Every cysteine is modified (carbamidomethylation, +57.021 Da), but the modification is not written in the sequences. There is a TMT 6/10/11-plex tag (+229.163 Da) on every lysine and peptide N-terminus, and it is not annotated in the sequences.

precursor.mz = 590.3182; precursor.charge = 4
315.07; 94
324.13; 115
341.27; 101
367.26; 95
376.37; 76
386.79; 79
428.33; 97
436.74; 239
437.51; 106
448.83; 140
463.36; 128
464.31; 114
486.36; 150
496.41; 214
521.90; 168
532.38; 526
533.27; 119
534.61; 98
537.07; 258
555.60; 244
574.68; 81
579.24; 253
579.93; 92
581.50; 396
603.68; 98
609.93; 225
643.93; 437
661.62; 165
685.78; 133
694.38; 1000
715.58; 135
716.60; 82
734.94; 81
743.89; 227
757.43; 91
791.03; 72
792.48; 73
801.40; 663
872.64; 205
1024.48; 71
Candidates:
1) TSNPQDVTEDDGHKK (confident, 99%)
Mods: only the fixed ones | Precursor mass error: +0.2 ppm | Matched intensity: 60% | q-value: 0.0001 | Protein: Predicted gene 21985 (Gm21985, Q6P6P5) | Location: 82-96 | Species: Mus musculus | Precursor neutral mass: 2357.244 Da
What each peak is: 376.37 = y1 | 367.26 = y2^2 | 521.90 = y5^2 | 643.93 = y7^2 | 694.38 = y8^2 | 463.36 = y8^3 | 743.89 = y9^2 | 496.41 = y9^3 | 801.40 = y10^2 | 609.93 = y12^3 | 532.38 = b3 | 757.43 = b5 | 486.36 = b7^2 | 537.07 = b8^2 | 715.58 = y2-18 | 1024.48 = y5-18 | 792.48 = y10-18^2 | 533.27 = b3 iso1

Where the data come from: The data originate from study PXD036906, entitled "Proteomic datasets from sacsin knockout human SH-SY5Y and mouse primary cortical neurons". Organism(s): Mus musculus. Digestion: trypsin. Note that fragmentation was by CID. MS2 resolution: low (0.5 m/z tolerance).